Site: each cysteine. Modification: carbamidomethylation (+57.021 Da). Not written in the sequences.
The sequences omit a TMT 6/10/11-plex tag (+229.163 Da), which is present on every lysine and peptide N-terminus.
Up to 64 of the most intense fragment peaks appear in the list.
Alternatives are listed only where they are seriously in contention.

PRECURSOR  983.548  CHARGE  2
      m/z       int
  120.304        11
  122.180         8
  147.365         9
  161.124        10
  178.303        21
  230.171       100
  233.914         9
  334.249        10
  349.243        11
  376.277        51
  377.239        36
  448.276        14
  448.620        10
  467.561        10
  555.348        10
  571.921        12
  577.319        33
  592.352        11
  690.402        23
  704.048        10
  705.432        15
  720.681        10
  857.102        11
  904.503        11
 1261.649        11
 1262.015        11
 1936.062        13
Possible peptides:
1. FAELVDELDLTDK (99%)
Modifications: only the fixed ones
Monoisotopic mass: 1965.0712 Da
Intensity explained: 64%
Bond coverage: 8 of 12
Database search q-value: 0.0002
Protein's organism: Mus musculus
Residues the ladder does not order: V5-D6, E7-D9, T11-D12
Fragment ions: y1 376.28 | y3 592.35 | y4 705.43 | b1 377.24 | b2 448.28 | b3 577.32 | b4 690.40 | b6 904.50 | b9 1261.65 | a1 349.24 | whole tag 230.17

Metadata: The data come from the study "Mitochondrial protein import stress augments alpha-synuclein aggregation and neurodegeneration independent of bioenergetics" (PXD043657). Derived from Mus musculus. The sample: material: spinal cord, Triton X-100 insoluble fraction; extract: 0.5% Triton X-100 insoluble fraction. The proteins had been digested by trypsin. Acquired on Orbitrap Fusion Lumos.